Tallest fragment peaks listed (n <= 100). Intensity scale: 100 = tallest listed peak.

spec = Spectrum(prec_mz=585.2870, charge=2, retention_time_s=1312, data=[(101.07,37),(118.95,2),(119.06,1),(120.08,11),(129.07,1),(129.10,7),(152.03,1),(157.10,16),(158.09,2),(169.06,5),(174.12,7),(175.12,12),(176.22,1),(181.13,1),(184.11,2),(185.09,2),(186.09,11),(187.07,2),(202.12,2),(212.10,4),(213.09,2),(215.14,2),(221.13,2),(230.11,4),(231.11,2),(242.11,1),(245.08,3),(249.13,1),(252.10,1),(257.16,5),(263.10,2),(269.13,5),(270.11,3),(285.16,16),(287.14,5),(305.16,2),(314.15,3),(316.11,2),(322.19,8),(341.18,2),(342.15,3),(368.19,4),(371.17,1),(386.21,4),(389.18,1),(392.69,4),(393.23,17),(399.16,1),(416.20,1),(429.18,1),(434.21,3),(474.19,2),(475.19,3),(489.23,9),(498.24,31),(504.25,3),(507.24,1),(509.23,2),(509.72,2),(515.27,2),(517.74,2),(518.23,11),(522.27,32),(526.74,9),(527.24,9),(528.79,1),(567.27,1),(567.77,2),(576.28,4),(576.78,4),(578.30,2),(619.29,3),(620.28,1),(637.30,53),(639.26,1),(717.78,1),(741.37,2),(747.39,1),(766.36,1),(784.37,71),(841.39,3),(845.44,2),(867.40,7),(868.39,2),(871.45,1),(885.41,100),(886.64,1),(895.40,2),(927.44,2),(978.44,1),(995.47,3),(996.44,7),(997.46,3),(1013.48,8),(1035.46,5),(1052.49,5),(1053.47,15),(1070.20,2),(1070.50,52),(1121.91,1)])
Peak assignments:
  885.41 y7
  784.37 y6
  637.30 y5
  1070.50 y9
  101.07 imm(Q)
  522.27 y4
  498.24 y8-H2O++
  393.23 y3
  285.16 b3
  157.10 b2
  1053.47 y9-NH3
  175.12 y1
  120.08 imm(F)
  186.09 GQ internal
  527.24 y9-H2O++ 13C
  526.74 y9-H2O++
  322.19 y2
  1013.48 y8
  996.44 y8-NH3
  129.10 a2
  867.40 y7-H2O
  287.14 GQT internal
  1052.49 y9-H2O
  257.16 a3
  269.13 GQT-H2O internal
  386.21 b4
  212.10 QT-H2O internal
  576.78 precursor-H2O++ 13C
  230.11 QT internal
  576.28 precursor-H2O++
  392.69 y6++
  368.19 b4-H2O
  245.08 DE internal
  619.29 y5-H2O
  434.21 y7-H2O++
  305.16 y2-NH3
  202.12 QT-CO internal
  316.11 DEA internal
  231.11 TF-H2O internal
  221.13 TF-CO internal
  263.10 FD internal
  158.09 y1-NH3
  868.39 y7-NH3
  766.36 y6-H2O
  249.13 TF internal
  507.24 y8++
Assignment: VGQTFDEAFR
Reliability: near certain
Modified residues: none; Monoisotopic mass: 1168.5513 Da; Matched intensity: 83%; Organism: Acididesulfobacillus acetoxydans; Measured neutral mass: 1168.559 Da; Residues whose order the peaks leave open: none

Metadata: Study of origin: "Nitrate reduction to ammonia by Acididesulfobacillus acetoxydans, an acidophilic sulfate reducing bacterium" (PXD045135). Species of origin: Acididesulfobacillus acetoxydans. Sample details: strain: DSM 29876; material: cells; medium: anoxic basal medium with glycerol and yeast extract; time: mid-exponential phase; treatment: nitrate as electron acceptor (20 mM nitrate). Digest: trypsin. Note that the data were acquired on Orbitrap Exploris 480 with HCD fragmentation.